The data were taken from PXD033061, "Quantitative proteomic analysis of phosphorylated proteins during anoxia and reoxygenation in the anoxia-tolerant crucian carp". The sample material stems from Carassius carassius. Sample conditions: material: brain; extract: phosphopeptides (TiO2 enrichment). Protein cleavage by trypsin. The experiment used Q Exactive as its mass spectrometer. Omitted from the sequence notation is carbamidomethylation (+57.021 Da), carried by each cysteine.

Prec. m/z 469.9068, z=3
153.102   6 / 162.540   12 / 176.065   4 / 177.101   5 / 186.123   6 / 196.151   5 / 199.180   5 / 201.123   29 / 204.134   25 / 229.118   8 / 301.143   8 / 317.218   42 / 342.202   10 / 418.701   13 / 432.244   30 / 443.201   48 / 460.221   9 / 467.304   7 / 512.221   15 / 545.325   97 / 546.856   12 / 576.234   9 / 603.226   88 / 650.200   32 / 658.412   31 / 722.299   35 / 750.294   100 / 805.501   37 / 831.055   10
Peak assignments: 204.134 y2; 317.218 y3; 432.244 y4; 545.325 y5; 658.412 y6; 443.201 b4; 603.226 b5; 750.294 b6; 186.123 y2-18; 722.299 a6; 201.123 int(ID-28); 229.118 int(ID); 342.202 int(IID)
Proposed peptide: NRGDCFIIDLGK
Conf.: very high
Error: +0.7 ppm; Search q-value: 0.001; Source protein: Macrophage-capping protein (LOC113098402, A0A6P6PDR9); Residues: 155-166; Precursor neutral mass: 1406.699 Da